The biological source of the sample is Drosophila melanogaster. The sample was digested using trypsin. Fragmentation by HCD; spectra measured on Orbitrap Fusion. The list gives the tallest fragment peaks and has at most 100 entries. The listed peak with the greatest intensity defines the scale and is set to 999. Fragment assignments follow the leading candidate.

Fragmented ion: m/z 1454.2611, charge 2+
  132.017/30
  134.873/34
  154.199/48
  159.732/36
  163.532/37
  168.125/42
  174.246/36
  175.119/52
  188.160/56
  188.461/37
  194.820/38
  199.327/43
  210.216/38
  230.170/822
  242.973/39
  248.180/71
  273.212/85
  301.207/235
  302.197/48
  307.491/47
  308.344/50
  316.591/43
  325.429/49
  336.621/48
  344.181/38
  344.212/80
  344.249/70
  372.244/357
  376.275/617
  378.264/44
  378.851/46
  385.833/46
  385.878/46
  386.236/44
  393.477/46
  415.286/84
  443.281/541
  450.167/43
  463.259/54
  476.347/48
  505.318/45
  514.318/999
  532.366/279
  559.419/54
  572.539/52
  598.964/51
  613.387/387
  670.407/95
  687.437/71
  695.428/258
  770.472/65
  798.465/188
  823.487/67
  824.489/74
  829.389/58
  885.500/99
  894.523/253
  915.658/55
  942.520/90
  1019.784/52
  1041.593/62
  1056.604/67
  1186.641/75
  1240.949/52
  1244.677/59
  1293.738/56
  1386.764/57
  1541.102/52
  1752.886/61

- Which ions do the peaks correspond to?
  y1 +K(tmt) at 376.28, y3 +GV at 532.37, y4 +Y at 695.43, y5 +Q at 823.49, y6 +A at 894.52, y7 +F at 1041.59, b1 +(tmt)-A at 301.21, b2 +A at 372.24, b3 +A at 443.28, b4 +A at 514.32, b5 +V at 613.39, b6 +G at 670.41, b7 +Q at 798.47, b8 +S at 885.50, b9 +G at 942.52, b11 +LM at 1186.64, b13 +SL at 1386.76, a1 at 273.21, a2 at 344.25, a3 at 415.29, a7 at 770.47, intact tag at 230.17

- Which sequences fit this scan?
  (tmt)-AAAAVGQSGLMSLYDAMFAQYGVK(tmt)
Chance of being right: 99%

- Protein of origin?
  Delta-1-pyrroline-5-carboxylate synthase (P5CS, Q9VNW6), residues 144 to 167.